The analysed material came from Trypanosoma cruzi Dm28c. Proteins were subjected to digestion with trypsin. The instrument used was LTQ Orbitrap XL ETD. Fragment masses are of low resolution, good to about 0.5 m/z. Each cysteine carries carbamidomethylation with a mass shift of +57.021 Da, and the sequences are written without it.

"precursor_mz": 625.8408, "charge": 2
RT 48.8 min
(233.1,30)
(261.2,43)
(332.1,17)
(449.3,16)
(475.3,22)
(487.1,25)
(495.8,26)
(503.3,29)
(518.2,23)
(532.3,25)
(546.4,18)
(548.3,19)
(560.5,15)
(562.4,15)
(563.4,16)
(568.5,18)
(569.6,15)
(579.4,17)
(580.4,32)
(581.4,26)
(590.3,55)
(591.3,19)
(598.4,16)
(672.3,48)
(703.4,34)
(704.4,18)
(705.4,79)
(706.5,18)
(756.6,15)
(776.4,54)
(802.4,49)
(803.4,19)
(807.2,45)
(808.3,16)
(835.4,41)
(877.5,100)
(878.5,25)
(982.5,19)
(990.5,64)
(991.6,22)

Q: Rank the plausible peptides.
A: IFITADSGALSR
Estimated confidence: 0.99

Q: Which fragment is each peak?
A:
a2	233.1
b2	261.2
b4	475.3
y10^2	495.8
y5	503.3
b5	546.4
y11-18^2	560.5
y6	590.3
y6 13C	591.3
y7	705.4
y7 13C	706.5
y8	776.4
y9	877.5
y9 13C	878.5
y10	990.5
y10 13C	991.6

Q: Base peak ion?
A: Identity of m/z 877.5: y9 - the last 9 residues (TADSGALSR), charge 1+.